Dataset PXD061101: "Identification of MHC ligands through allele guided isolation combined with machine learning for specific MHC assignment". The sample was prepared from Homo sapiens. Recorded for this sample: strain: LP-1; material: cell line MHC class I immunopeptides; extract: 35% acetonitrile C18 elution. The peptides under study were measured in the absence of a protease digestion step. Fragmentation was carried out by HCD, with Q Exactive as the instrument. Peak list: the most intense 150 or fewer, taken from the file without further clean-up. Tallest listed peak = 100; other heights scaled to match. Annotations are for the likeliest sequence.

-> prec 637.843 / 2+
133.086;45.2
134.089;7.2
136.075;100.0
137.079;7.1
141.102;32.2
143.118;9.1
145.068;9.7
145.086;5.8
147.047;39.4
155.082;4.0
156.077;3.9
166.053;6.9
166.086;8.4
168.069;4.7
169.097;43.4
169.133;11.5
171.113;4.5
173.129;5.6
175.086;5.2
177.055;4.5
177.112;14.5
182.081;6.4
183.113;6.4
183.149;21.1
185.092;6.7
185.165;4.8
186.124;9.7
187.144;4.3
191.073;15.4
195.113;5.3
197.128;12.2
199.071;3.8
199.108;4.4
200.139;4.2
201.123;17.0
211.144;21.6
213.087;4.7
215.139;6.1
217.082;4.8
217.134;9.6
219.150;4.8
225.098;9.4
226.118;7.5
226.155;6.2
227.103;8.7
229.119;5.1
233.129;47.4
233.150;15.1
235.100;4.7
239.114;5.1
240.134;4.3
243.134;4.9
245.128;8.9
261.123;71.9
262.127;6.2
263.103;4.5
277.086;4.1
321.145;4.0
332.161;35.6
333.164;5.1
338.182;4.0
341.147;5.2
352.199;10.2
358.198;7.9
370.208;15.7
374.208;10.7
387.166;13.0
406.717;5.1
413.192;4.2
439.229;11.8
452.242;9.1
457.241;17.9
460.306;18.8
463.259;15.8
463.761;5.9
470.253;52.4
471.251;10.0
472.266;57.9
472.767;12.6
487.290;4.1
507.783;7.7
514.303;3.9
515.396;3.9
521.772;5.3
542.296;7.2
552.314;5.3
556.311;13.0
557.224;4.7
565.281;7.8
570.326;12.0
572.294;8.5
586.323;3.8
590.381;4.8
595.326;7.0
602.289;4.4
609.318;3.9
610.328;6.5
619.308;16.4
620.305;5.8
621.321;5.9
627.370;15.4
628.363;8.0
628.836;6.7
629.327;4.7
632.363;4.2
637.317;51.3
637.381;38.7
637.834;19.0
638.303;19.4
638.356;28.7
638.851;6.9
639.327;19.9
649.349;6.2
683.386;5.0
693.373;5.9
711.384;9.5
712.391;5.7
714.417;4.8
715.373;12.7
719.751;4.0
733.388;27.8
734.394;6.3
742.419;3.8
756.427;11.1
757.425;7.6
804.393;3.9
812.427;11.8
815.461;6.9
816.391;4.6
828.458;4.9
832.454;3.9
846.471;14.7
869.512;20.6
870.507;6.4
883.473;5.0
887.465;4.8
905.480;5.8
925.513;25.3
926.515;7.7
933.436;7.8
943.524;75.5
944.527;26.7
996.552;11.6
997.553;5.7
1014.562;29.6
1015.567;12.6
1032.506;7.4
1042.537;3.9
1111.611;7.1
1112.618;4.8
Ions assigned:
| m/z | ion |
|---|---|
| 136.075 | immonium Y |
| 137.079 | immonium Y isotope |
| 141.102 | int PA-CO |
| 169.097 | int PA |
| 173.129 | int LS-CO |
| 183.113 | int LS-H2O |
| 183.149 | int PL-CO |
| 201.123 | int LS |
| 211.144 | int PL |
| 215.139 | y2-H2O+ |
| 225.098 | int SH |
| 233.129 | a2+ |
| 233.150 | y2+ |
| 239.114 | int HT |
| 261.123 | b2+ |
| 262.127 | b2+ isotope |
| 332.161 | b3+ |
| 333.164 | b3+ isotope |
| 338.182 | int LSH |
| 352.199 | y3-H2O+ |
| 370.208 | y3+ |
| 374.208 | int PLY |
| 439.229 | y4-H2O+ |
| 457.241 | y4+ |
| 463.259 | y8-H2O++ |
| 463.761 | y8-H2O++ isotope |
| 472.266 | y8++ |
| 472.767 | y8++ isotope |
| 487.290 | int PLYL |
| 507.783 | y9++ |
| 514.303 | a5+ |
| 521.772 | b9++ |
| 542.296 | b5+ |
| 552.314 | y5-H2O+ |
| 556.311 | y10++ |
| 570.326 | y5+ |
| 572.294 | b10++ |
| 628.836 | p-H2O++ |
| 629.327 | p-NH3++ |
| 711.384 | int PLYLSH |
| 712.391 | int PLYLSH isotope |
| 715.373 | y6-H2O+ |
| 733.388 | y6+ |
| 734.394 | y6+ isotope |
| 828.458 | y7-H2O+ |
| 846.471 | y7+ |
| 887.465 | b8-H2O+ |
| 905.480 | b8+ |
| 925.513 | y8-H2O+ |
| 926.515 | y8-H2O+ isotope |
| 943.524 | y8+ |
| 944.527 | y8+ isotope |
| 996.552 | y9-H2O+ |
| 997.553 | y9-H2O+ isotope |
| 1014.562 | y9+ |
| 1015.567 | y9+ isotope |
| 1042.537 | b9+ |
| 1111.611 | y10+ |
| 1112.618 | y10+ isotope |
Possible identities: {"YPAPLYLSHTL": "almost certain"}
Bond coverage: 10 of 10 | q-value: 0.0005 | Protein's organism: Homo sapiens | Neutral mass: 1273.671 Da | Order taken from the database: none
Probably co-isolated: FPVEIKSFYM(ox) (2+), giving y1+ 166.053, b2+ 245.128, b5+ 586.323, b6+ 714.417, y6+ 804.393, y7+ 933.436, y8+ 1032.506